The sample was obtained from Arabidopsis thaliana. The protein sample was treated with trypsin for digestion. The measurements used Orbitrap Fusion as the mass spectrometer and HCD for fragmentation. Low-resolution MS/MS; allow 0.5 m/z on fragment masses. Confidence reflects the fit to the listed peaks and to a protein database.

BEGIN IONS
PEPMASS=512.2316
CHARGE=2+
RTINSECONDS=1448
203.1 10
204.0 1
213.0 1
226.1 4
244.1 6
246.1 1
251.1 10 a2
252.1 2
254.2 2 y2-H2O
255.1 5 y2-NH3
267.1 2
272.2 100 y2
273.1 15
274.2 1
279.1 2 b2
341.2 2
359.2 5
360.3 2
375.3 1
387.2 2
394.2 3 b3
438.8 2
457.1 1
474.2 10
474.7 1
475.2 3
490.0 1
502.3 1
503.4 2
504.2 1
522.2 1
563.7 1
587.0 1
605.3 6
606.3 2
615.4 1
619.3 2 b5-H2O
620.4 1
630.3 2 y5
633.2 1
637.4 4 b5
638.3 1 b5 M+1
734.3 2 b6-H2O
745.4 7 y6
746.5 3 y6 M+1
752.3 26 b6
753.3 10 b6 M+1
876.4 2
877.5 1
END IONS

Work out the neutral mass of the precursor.
A neutral mass of 1022.449 Da follows from (m/z − 1.00728) × 2.

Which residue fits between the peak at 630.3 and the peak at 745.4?
Observed difference: 115.1. Matching residue: aspartate (D). Residue mass: 115.0.

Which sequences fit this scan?
FMDKDDPR, 99%

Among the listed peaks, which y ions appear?
y2, y5 and y6.